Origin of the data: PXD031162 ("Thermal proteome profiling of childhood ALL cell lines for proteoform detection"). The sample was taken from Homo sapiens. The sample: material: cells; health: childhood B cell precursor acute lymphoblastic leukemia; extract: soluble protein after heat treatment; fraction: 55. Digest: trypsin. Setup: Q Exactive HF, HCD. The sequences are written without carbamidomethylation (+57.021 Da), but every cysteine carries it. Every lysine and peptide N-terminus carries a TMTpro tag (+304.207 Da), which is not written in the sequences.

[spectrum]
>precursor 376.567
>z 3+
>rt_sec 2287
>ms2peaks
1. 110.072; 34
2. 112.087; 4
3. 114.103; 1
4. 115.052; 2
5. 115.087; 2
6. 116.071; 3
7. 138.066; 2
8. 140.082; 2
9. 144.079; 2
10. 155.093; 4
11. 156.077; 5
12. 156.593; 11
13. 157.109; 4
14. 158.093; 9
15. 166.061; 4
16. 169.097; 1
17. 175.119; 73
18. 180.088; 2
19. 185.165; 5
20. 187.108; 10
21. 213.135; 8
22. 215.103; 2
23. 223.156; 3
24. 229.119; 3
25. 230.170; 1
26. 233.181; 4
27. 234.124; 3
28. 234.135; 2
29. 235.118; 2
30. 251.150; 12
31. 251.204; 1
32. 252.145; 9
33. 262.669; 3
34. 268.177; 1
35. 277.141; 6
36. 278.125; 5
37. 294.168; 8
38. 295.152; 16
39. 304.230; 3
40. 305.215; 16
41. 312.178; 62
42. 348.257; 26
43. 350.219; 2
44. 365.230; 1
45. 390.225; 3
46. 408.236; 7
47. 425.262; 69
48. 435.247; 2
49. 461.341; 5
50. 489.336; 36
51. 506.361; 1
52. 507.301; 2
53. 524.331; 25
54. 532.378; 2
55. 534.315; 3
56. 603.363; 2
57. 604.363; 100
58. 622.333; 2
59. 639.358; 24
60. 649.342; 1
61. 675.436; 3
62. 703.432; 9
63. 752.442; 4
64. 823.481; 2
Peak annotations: y1 at 175.119, y2 at 312.178, y2^2 at 156.593, y3 at 425.262, y3^2 at 213.135, y4 at 524.331, y4^2 at 262.669, y5 at 639.358, b2 at 489.336, b3 at 604.363, b4 at 703.432, y1-H2O at 157.109, y1-NH3 at 158.093, y2-H2O at 294.168, y2-NH3 at 295.152, y3-NH3 at 408.236, y4-NH3 at 507.301, y5-NH3 at 622.333, a2 at 461.341, a4 at 675.436, internal DV-CO at 187.108, internal DV at 215.103, internal IH-CO at 223.156, internal IH at 251.150, internal VIH at 350.219, H immonium at 110.072, R-NH3 immonium at 112.087, tag ion at 305.215
Call: IADVIHR 75% / none of these 25%
Precursor neutral mass: 1126.679 Da